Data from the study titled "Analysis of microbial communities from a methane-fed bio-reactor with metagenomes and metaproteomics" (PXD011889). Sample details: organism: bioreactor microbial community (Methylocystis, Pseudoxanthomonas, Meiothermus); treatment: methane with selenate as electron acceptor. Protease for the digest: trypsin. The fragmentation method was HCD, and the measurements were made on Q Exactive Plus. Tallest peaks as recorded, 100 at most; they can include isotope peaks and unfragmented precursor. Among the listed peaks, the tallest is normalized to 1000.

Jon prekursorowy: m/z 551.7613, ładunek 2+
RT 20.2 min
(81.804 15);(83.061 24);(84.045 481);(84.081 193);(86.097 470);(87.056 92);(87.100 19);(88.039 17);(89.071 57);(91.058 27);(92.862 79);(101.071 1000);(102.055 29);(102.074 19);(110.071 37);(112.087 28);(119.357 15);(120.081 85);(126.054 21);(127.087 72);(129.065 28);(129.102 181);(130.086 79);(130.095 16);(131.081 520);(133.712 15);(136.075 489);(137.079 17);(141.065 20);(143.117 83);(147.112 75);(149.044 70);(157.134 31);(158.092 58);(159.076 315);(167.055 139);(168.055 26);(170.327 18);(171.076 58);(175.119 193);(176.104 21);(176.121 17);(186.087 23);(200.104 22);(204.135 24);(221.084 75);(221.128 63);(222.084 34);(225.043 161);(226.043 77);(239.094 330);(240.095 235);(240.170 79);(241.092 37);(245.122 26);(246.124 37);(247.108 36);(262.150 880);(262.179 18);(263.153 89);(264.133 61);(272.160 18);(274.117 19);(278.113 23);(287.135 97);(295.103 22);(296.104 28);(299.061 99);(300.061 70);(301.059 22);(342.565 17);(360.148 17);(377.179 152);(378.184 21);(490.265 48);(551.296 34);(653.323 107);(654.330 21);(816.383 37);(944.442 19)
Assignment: SAQYYIN(deam)SR
Confidence: high, 99%
Modified residues: deamidation on N7
Elemental formula: C48H71N13O17
Monoisotopic mass: 1101.5091 Da
Precursor error: -0.9 ppm
Matched intensity: 61%
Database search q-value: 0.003
Precursor neutral mass: 1101.508 Da
Annotation: imm Q-NH3 84.05; imm L/I 86.10; imm L/I+i 87.10; imm Q 101.07; imm Q+i 102.07; imm R-NH3 112.09; a2 131.08; imm Y 136.08; imm Y+i 137.08; b2-H2O 141.07; y1-NH3 158.09; b2 159.08; y1 175.12; y1+i 176.12; AQ internal 200.10; y2-NH3 245.12; y2 262.15; y2+i 263.15; b3 287.14; y3-NH3 360.15; y3 377.18; y3+i 378.18; y4 490.27; y5 653.32; y5+i 654.33; y6 816.38; y7 944.44